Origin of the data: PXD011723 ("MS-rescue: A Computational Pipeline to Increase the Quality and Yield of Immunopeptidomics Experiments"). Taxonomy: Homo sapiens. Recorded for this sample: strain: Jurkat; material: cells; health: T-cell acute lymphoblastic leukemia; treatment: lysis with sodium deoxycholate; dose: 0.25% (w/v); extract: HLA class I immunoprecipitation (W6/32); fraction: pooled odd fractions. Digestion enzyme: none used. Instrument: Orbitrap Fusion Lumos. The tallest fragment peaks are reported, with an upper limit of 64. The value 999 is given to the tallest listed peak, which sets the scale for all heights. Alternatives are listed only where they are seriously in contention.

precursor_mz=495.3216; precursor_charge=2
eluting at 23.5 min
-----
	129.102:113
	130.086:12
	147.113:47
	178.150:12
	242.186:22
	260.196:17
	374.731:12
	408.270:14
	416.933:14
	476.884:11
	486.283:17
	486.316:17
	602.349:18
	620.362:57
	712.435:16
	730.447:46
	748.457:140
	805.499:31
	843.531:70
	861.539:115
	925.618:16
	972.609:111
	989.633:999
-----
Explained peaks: 989.633 (precursor), 748.457 (y7), 861.539 (y8), 129.102 (y1-H2O), 843.531 (b8), 620.362 (y6), 147.113 (y1), 730.447 (b7), 242.186 (b2), 602.349 (y6-H2O), 260.196 (y2), 486.316 (precursor-H2O++), 712.435 (b7-H2O), 374.731 (y7++), 130.086 (y1-NH3)
Candidate: KLKTSTAIK
Match probability: 99%
Not ruled out: none
Modifications: none | Calculated monoisotopic mass: 988.6281 Da | Precursor error: +0.6 ppm | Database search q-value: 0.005 | Source protein: 5-azacytidine-induced protein 2 (AZI2, Q9H6S1) | Protein positions: 246-254 | Species: Homo sapiens | Stretches of unproven order: T4-A7